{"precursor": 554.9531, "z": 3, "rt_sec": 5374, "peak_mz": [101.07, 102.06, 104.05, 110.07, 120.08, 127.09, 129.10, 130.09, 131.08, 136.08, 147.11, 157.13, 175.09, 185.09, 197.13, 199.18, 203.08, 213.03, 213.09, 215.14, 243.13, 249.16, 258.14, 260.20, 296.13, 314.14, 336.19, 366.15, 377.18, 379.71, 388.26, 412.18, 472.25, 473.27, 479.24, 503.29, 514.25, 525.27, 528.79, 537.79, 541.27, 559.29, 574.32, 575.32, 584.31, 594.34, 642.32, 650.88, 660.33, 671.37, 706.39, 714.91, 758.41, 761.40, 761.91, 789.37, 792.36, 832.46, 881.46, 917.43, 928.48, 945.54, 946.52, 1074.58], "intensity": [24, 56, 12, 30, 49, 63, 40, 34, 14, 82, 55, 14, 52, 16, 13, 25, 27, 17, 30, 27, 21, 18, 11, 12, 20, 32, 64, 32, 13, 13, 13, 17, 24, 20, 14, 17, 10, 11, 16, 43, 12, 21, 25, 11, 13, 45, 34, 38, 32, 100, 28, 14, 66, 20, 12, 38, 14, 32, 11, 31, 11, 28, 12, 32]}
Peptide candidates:
1. AMYLPDTLSPADQLK	0.99
Precursor mass error: +2.4 ppm
Matched intensity: 44%
Backbone bonds with an ion: 11 of 14
Protein match: Mitochondrial proton/calcium exchanger protein (Letm1, Q9Z2I0)
Protein positions: 419-433
Observed mass: 1661.837 Da
Residues the ladder does not order: A1-M2, P5-T7
Identified fragments: imm. Q = 101.07 | imm. M = 104.05 | y1-18 = 129.10 | y1-17 = 130.09 | imm. Y = 136.08 | y1 = 147.11 | a2 = 175.09 | b2 = 203.08 | y2 = 260.20 | int PDT-18 = 296.13 | int PDT = 314.14 | y6^2 = 336.19 | b3 = 366.15 | y7^2 = 379.71 | y3 = 388.26 | int PADQ = 412.18 | b4 = 479.24 | y4 = 503.29 | int PDTLS = 514.25 | int PADQL = 525.27 | y5 = 574.32 | y6 = 671.37 | y7 = 758.41 | b7 = 792.36
Likely also present: SRVESTEQLIEIASRELEK [z=4] - b4 = 472.25 | b5 = 559.29 | b6 = 660.33 | b7 = 789.37 | y7 = 832.46 | b8 = 917.43 | y8 = 945.54 | y9 = 1074.58

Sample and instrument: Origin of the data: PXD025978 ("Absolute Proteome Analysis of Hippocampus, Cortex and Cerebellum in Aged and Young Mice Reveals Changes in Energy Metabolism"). The specimen is from Mus musculus. Recorded for this sample: strain: C57BL/10J; extract: SDS lysate, MED FASP LysC and trypsin digest. The peptides result from digestion with trypsin. Note that the data were acquired on Q Exactive HF with HCD fragmentation.